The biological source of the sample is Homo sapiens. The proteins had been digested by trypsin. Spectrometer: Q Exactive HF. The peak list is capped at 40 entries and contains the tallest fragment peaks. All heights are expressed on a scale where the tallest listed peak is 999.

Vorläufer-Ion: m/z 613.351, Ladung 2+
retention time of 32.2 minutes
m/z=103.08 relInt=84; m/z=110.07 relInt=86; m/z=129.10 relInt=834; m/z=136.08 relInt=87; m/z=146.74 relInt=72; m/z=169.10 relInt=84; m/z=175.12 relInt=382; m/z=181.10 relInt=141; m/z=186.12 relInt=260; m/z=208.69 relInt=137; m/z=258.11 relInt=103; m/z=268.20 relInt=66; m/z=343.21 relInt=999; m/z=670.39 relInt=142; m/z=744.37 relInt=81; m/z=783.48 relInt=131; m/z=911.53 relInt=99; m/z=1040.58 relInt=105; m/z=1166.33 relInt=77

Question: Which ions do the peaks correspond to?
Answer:
ion	m/z
y_1	175.12
y_3	343.21
y_6	670.39
y_7	783.48
y_9	911.53
y_10	1040.58
b_2	186.12
b_2-NH3	169.10
EGA internal	258.11

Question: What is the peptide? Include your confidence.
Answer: GKEGAIIVDPAR
Confidence: 0.99

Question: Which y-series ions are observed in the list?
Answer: y1, y3, y6, y7, y9 and y10.